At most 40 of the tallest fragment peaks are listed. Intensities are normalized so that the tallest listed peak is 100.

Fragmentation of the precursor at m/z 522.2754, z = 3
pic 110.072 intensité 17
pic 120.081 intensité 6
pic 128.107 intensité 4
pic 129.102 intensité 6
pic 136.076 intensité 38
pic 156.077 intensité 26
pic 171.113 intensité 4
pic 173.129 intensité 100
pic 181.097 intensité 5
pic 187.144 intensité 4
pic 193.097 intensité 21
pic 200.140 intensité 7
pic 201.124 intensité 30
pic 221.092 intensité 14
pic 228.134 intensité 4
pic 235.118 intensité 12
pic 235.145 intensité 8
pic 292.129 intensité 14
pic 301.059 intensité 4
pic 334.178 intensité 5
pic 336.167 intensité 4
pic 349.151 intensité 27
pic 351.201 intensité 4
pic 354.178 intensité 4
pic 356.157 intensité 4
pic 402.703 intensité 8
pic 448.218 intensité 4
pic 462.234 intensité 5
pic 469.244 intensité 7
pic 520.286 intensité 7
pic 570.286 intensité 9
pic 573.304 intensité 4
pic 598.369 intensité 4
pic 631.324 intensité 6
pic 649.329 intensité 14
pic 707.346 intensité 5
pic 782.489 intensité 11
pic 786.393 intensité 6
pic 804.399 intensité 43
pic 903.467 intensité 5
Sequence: SLIGYQVPHTLAEH
Reliability: 0.99
Mods: none
Chemical formula: C71H109N19O21
Precursor error: -0.1 ppm
Explained intensity: 87%
Cleavages seen: 8 of 13
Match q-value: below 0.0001
Source protein: Uncharacterized protein (DPMN_176338, A0A9D4E9Q6)
Location: 94-107
Species: Dreissena polymorpha
Measured neutral mass: 1563.804 Da
Ions assigned: {"110.072": "H immonium", "136.076": "Y immonium", "156.077": "y1", "171.113": "IG internal", "173.129": "a2", "193.097": "GY-CO internal", "200.140": "QV-CO internal", "201.124": "b2", "221.092": "GY internal", "228.134": "QV internal", "235.118": "PH internal", "292.129": "YQ internal", "334.178": "IGY internal", "336.167": "PHT internal", "349.151": "GYQ internal", "354.178": "y6++", "356.157": "y3", "402.703": "y7++", "448.218": "GYQV internal", "462.234": "IGYQ internal", "469.244": "y4", "520.286": "PHTLA internal", "570.286": "y5", "649.329": "PHTLAE internal", "707.346": "y6", "786.393": "y7-H2O", "804.399": "y7", "903.467": "y8"}

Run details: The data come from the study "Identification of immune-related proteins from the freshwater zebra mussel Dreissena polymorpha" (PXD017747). This one is from Dreissena polymorpha. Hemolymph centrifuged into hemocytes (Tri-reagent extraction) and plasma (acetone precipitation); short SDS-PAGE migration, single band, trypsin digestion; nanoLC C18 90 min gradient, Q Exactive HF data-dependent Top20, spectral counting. Digestion protease: trypsin. The instrument used was Q Exactive HF.